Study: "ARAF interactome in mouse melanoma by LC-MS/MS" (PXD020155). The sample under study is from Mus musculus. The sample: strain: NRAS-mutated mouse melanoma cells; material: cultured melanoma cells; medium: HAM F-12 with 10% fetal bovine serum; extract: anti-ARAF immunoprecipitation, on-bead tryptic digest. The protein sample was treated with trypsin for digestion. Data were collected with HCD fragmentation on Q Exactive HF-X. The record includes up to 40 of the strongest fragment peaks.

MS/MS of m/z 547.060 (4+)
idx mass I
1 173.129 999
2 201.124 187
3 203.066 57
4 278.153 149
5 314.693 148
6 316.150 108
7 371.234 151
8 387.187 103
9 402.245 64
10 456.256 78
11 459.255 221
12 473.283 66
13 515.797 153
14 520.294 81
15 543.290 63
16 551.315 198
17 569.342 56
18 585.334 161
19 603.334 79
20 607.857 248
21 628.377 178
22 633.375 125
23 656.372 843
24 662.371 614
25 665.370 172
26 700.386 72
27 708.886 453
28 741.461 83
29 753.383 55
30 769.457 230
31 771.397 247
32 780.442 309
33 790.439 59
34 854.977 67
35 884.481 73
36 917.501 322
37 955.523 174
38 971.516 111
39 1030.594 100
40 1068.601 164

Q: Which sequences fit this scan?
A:
1. SILRDALSDLALHFLNKMK: confident

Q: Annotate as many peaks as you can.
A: 173.129 = a(2), 201.124 = b(2), 203.066 = internal SD, 278.153 = y(2), 316.150 = internal LSD, 387.187 = internal DALS, 456.256 = internal LRDA, 459.255 = y(7)²⁺, 515.797 = y(8)²⁺, 520.294 = y(4), 551.315 = y(9)²⁺, 585.334 = b(5), 607.857 = y(10)²⁺, 628.377 = a(6), 633.375 = y(5), 656.372 = b(6), 662.371 = y(17)³⁺, 665.370 = y(11)²⁺, 708.886 = y(12)²⁺, 741.461 = a(7), 769.457 = b(7), 780.442 = y(6), 917.501 = y(7), 971.516 = b(9), 1030.594 = y(8)

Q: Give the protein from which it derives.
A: T-complex protein 1 subunit delta (Cct4, P80315), residues 303 to 321.

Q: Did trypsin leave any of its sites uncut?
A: Number missed: 2, directly after R4 and K17.

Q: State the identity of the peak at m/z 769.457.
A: The annotation at m/z 769.457 is b(7), which stands for the first 7 residues (SILRDAL), charge 1+.

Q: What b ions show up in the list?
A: b2, b5, b6, b7 and b9.